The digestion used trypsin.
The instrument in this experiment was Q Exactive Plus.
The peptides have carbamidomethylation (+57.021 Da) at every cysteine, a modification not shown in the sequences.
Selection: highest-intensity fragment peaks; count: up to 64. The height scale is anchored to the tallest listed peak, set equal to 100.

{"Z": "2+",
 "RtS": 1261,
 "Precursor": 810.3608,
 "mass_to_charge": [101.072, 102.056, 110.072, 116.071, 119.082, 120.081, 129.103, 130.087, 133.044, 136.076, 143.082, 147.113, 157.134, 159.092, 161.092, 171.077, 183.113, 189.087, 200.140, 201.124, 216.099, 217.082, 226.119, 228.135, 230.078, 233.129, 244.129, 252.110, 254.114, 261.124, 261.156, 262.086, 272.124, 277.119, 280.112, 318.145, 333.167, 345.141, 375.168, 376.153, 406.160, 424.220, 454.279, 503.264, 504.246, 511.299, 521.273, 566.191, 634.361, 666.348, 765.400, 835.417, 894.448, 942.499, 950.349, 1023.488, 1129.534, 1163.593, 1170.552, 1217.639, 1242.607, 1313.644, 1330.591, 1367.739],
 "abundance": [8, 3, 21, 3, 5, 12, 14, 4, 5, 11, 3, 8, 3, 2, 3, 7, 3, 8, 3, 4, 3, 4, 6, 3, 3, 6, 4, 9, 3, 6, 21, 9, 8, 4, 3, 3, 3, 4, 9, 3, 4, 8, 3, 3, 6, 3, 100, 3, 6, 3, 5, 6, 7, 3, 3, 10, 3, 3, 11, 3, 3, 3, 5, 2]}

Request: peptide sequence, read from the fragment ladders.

Precursor m/z 810.3608 at 2+ works out to 1618.707 Da neutral mass.

Take water plus a proton (19.018) as the start and read the y series from the C-terminus:
y1 147.113: +128.095 = K
y2 261.156: +114.043 = N
y3 424.220: +163.064 = Y
y4 521.273: +97.053 = P
y5 634.361: +113.088 = L/I
y6 765.400: +131.039 = M
y7 894.448: +129.048 = E
y8 1023.488: +129.040 = E
y9 1170.552: +147.064 = F
y10 1330.591: +160.039 = C(+57.02)
Step from the last y ion to MH+: 289.12 = an unread stretch

Together the steps give <289.12>CFEEMLPYNK, with each open stretch written as its mass. Read L as L or I.

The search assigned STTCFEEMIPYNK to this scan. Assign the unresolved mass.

STT weighs 289.127, for the gap of 289.12.
Peptide mass: 1618.701 Da (calculated).

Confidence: firm, 99%
Marked peaks: 147.113 y1 +K, 261.156 y2 +N, 424.220 y3 +Y, 521.273 y4 +P, 634.361 y5 +I, 765.400 y6 +M, 894.448 y7 +E, 1023.488 y8 +E, 1170.552 y9 +F, 1330.591 y10 +C, 189.087 b2 +ST, 129.103 y1-H2O, 130.087 y1-NH3, 244.129 y2-NH3, 503.264 y4-H2O, 504.246 y4-NH3, 171.077 b2-H2O, 272.124 b3-H2O, 161.092 a2, 233.129 int(PY-CO), 261.124 int(PY), 262.086 int(TC), 277.119 int(FE), 375.168 int(PYN), 406.160 int(FEE), 566.191 int(CFEE), 102.056 immonium E, 120.081 immonium F, 133.044 immonium C(cam), 136.076 immonium Y